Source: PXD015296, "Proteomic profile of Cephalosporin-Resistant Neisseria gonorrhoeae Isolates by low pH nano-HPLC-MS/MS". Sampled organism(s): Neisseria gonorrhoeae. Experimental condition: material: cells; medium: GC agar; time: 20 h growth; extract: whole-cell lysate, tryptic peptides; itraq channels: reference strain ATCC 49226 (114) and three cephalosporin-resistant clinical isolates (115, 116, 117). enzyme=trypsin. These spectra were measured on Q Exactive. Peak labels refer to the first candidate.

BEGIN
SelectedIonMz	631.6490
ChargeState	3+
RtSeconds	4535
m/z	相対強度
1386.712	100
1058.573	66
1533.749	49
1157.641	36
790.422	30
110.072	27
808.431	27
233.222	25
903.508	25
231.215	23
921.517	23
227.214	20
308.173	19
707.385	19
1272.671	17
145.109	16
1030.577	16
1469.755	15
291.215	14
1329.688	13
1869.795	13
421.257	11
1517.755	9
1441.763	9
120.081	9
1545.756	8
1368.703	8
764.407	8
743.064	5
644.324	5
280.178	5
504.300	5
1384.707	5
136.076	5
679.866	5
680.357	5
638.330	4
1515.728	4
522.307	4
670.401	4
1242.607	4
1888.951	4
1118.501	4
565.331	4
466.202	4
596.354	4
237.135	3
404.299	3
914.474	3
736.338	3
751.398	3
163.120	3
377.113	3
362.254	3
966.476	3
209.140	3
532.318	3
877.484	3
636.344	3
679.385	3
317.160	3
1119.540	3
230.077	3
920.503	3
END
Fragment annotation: b1 +[+144.1021]-Y (308.173), b2 +I (421.257), b3 +T (522.307), b5 +GQ (707.385), b6 +T (808.431), b7 +L (921.517), b8 +H (1058.573), b9 +V (1157.641), b10 +N[+0.9840] (1272.671), b11 +G (1329.688), b12 +G (1386.712), b13 +M (1517.755), b6-H2O (790.422), b7-H2O (903.508), b12-H2O (1368.703), a1 (280.178), a8 (1030.577), internal HV-CO (209.140), internal N[+0.9840]GG (230.077), internal HV (237.135), H immonium (110.072), Y immonium (136.076), tag ion (145.109)
Rank 1: [+144.1021]-YITGQTLHVN[+0.9840]GGMLM[+15.9949]P (0.80) / [+144.1021]-YITGQTLHVN[+0.9840]GGM[+15.9949]LMP (0.15)
Protein match: 3-oxoacyl-[acyl-carrier-protein] reductase (fabG, A0A4T9VSS8); Position in protein: 233-248